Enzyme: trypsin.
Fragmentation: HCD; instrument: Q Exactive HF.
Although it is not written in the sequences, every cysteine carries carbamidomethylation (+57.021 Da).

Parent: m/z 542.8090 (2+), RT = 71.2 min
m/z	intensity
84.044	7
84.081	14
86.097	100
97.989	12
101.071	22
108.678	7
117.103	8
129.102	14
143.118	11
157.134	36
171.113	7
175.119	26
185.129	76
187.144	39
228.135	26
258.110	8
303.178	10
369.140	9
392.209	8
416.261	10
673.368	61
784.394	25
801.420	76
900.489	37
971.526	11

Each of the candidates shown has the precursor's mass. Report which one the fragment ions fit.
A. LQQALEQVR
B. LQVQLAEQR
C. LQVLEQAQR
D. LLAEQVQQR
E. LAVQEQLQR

Choice E, LAVQEQLQR.

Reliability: confident
Matched peaks:
175.119,y1
303.178,y2
416.261,y3
673.368,y5
801.420,y6
900.489,y7
971.526,y8
185.129,b2
784.394,y6-NH3
392.209,y6-H2O^2
157.134,a2
143.118,int(AV-CO)
171.113,int(AV)
228.135,int(VQ)
258.110,int(QE)
84.044,Imm-E-H2O
86.097,Imm-L/I
101.071,Imm-Q